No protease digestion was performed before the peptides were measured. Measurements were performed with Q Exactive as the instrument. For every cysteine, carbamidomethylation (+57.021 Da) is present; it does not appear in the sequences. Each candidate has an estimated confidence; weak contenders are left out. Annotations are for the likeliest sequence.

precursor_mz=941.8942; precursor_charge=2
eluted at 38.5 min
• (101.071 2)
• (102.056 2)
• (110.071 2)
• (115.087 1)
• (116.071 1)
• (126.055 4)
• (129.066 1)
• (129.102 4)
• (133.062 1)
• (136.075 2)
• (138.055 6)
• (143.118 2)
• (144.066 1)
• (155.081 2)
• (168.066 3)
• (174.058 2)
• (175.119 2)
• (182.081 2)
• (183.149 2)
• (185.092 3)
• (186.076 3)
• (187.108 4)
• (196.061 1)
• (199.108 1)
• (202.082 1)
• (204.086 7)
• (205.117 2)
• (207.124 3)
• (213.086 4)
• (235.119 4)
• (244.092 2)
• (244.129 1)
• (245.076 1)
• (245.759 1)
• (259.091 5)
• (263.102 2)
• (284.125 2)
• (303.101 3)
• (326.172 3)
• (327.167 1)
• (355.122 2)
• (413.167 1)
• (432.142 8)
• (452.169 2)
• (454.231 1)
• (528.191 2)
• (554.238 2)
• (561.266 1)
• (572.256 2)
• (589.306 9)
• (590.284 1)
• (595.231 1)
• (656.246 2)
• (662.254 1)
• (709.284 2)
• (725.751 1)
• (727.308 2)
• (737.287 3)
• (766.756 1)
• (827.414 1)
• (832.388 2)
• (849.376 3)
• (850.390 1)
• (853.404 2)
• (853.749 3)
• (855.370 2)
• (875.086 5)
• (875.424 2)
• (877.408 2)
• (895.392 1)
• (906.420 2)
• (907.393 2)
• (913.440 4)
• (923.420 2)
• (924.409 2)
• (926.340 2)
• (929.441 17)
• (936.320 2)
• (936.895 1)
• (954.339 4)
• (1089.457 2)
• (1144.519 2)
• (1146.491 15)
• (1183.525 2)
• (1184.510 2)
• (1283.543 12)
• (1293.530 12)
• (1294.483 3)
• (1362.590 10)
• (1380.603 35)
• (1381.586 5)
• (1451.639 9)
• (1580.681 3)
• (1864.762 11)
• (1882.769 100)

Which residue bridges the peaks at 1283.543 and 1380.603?
The spacing of 97.060 matches proline (P), whose residue mass is 97.053.

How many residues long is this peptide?
18 residues long.

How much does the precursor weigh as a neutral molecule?
With 1.00728 as the proton mass, (m/z − 1.00728) × 2 = 1881.774 Da.

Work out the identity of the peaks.
175.119,y1
589.306,y6
832.388,y9
929.441,y10
1089.457,y11
1146.491,y12
1283.543,y13
1380.603,y14
1451.639,y15
1580.681,y16
855.370,y17(2+)
174.058,b1
303.101,b2
432.142,b3
737.287,b6
954.339,b8
1294.483,b12
1362.590,y14-H2O
936.320,b8-H2O
1882.769,p
244.092,int GAD
452.169,int PHGC
101.071,imm Q
102.056,imm E
110.071,imm H

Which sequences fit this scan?
1) [+42.0106]-MEEAPHGCPGADSAQAGR [0.99]

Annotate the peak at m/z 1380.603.
Ion y14 is the peak at m/z 1380.603: the last 14 residues (PHGCPGADSAQAGR), charge 1+.

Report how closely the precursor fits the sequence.
The m/z should be 941.8940 in theory, so the error is +0.2 ppm.